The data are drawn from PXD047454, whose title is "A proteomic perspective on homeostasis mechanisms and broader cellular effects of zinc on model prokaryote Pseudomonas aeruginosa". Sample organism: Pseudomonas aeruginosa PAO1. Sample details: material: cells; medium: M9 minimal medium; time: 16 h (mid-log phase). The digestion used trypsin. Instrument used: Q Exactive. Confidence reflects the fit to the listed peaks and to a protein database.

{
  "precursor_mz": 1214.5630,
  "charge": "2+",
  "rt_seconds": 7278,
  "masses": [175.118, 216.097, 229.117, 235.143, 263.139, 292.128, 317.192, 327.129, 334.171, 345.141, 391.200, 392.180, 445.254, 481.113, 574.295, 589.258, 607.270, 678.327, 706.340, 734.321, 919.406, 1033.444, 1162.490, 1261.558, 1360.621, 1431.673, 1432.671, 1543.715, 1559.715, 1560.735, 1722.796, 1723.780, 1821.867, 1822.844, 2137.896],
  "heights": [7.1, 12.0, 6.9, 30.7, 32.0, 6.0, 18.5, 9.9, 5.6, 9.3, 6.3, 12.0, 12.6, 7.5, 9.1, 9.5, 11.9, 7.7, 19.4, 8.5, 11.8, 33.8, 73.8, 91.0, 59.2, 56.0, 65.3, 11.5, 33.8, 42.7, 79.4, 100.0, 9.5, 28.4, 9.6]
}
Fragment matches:
ion	m/z
y1	175.118
int(SQ)	216.097
int(VE)	229.117
a2	235.143
b2	263.139
int(YQ)	292.128
y3	317.192
int(ESQ-H2O)	327.129
int(ESQ)	345.141
int(QVY)	391.200
b3	392.180
y4	445.254
y5	574.295
b5-H2O	589.258
b5	607.270
b6	706.340
y6	734.321
y8	919.406
y9	1033.444
y10	1162.490
y11	1261.558
y12	1360.621
y13	1431.673
y13+i	1432.671
y14	1559.715
y15	1722.796
y16	1821.867
Best match: YVESQVYQAVVENNAC[Carbamidomethyl]EQAAR, almost certain
Modifications: carbamidomethylation on C16
Formula: C102H158N30O37S
Explained intensity: 78%
Bonds covered: 16 of 20
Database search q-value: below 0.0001